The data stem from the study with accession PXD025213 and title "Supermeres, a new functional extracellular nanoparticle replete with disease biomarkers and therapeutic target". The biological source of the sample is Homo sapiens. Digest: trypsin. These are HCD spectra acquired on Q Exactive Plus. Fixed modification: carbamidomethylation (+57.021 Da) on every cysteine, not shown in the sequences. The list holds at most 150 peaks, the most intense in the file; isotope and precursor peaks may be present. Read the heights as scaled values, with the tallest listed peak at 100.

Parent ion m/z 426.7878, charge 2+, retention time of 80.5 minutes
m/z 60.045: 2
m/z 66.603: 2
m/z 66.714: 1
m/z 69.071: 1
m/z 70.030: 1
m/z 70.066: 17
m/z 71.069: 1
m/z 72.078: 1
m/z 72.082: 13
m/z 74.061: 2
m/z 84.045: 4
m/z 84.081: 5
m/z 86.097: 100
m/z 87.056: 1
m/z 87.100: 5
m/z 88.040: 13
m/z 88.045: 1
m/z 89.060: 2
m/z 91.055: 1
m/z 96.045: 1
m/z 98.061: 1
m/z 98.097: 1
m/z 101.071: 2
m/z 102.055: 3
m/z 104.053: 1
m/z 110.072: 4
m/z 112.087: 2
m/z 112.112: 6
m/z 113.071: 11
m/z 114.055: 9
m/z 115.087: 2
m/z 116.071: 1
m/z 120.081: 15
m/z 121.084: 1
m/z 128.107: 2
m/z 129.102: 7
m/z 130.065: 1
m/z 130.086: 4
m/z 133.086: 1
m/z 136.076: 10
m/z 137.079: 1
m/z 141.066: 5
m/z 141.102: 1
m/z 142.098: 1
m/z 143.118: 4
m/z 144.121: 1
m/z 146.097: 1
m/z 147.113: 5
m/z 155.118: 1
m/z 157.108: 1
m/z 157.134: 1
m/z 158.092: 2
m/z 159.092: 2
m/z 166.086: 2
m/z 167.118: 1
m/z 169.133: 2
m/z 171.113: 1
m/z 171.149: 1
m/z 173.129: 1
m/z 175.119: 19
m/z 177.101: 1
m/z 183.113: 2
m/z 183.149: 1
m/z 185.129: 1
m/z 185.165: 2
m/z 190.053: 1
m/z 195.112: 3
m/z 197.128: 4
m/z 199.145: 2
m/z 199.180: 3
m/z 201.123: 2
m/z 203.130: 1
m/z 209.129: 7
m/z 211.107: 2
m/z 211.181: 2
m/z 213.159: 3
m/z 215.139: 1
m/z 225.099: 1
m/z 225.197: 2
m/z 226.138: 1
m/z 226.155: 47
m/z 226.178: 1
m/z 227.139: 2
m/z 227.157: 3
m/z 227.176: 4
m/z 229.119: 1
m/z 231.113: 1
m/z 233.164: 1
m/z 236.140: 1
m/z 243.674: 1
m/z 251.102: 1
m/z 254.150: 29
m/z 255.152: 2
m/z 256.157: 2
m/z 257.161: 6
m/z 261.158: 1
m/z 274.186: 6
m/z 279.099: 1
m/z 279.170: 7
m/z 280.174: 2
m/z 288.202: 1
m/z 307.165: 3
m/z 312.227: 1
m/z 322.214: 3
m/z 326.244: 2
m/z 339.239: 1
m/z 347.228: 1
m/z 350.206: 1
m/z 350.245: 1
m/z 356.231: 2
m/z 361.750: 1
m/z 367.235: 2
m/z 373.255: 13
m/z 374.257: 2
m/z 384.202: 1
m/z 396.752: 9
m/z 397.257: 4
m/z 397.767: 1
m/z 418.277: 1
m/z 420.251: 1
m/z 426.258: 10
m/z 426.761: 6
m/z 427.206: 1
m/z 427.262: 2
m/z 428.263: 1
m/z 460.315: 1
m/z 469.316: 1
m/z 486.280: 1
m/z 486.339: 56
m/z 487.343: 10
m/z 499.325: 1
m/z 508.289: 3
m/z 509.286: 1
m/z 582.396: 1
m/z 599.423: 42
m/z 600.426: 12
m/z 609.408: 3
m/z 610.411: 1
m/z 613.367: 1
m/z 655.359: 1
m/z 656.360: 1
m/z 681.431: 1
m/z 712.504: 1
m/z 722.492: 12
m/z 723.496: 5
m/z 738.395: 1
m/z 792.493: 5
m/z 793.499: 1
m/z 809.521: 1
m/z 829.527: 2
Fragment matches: 175.12 y1, 274.19 y2, 373.26 y3, 486.34 y4, 243.67 y4²⁺, 599.42 y5, 712.50 y6, 141.07 b1, 254.15 b2, 367.24 b3, 157.11 y1-H2O, 158.09 y1-NH3, 257.16 y2-NH3, 356.23 y3-NH3, 469.32 y4-NH3, 582.40 y5-NH3, 236.14 b2-H2O, 350.21 b3-NH3, 113.07 a1, 226.16 a2, 339.24 a3, 418.28 p-NH3²⁺, 171.15 int. VV-CO, 185.17 int. LV-CO, 199.15 int. VV, 199.18 int. LI-CO, 213.16 int. LV, 227.18 int. LI, 312.23 int. LVV, 326.24 int. ILV, 72.08 imm V, 86.10 imm L/I, 87.06 imm N, 112.09 imm R-NH3, 87.10 imm L/I iso1, 227.16 a2 iso1, 255.15 b2 iso1, 374.26 y3 iso1, 487.34 y4 iso1, 600.43 y5 iso1
What it could be:
* (+26)-NLILVVR (prob. 90%)
Theoretical neutral mass: 851.5593 Da
Precursor mass error: +2.1 ppm
Share of listed intensity explained: 60%
Backbone bonds with an ion: 6 of 6
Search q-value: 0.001
Protein: Clathrin heavy chain 1 (CLTC, Q00610)
Taxon: Homo sapiens
Residues the ladder does not order: none